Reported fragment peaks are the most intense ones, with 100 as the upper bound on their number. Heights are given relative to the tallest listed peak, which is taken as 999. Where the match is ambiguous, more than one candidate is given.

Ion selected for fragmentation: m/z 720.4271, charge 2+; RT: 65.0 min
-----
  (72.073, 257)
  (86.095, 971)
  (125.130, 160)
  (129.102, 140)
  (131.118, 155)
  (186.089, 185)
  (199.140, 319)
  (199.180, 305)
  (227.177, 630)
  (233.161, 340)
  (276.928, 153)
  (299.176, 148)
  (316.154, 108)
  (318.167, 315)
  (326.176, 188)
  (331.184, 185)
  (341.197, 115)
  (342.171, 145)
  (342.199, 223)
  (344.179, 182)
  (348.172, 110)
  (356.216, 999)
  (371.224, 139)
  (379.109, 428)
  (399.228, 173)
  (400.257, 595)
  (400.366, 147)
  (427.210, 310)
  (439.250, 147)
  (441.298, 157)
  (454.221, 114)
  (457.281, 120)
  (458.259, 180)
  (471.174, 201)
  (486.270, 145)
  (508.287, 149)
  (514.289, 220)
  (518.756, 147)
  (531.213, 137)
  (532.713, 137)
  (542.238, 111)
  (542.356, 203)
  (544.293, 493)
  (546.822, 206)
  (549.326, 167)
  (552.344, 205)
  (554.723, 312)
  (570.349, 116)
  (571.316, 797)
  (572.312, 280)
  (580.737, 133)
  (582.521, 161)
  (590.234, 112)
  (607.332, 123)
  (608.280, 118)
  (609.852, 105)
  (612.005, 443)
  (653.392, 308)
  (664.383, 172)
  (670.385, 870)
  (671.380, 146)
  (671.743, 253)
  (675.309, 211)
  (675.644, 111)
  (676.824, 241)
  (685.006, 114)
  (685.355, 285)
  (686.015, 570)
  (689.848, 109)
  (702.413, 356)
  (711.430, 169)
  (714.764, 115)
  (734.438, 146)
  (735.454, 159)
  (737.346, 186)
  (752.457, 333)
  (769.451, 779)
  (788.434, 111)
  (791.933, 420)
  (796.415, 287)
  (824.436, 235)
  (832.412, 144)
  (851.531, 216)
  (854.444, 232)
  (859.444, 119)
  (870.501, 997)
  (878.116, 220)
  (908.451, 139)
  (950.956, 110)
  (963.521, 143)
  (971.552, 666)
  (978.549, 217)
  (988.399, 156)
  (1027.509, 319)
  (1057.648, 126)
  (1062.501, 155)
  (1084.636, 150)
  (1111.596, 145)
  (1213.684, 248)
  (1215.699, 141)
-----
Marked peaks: y4 (400.257), y5 (514.289), y6 (571.316), y7 (670.385), y8 (769.451), y9 (870.501), y10 (971.552), y11 (1084.636), y12 (1213.684), y12++ (607.332), b2 (227.177), b3 (356.216), b5 (570.349), y1-H2O (129.102), b5-H2O (552.344), b6-H2O (653.392), b7-H2O (752.457), b8-H2O (851.531), a2 (199.180), a5 (542.356), prec-H2O++ (711.430), internal ELT (344.179), imm(L/I) (86.095)
Peptide call: LIELTTVVGNPGVK 0.99
Formula: C65H114N16O20 | Monoisotopic mass: 1438.8395 Da | Error: +0.1 ppm | Cleavages seen: 9 of 13 | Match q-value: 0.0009 | Peptide ends: one end was not made by the enzyme | Residues the ladder does not order: P11-K14

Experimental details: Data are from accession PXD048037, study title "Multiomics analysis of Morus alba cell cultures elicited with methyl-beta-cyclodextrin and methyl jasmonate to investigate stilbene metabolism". Species sampled: Morus alba. The sample: material: suspension culture cells; extract: total protein, phenol extraction, tryptic digest. Peptides were generated by digestion with trypsin. Instrument: 6550 iFunnel Q-TOF LC/MS, CID.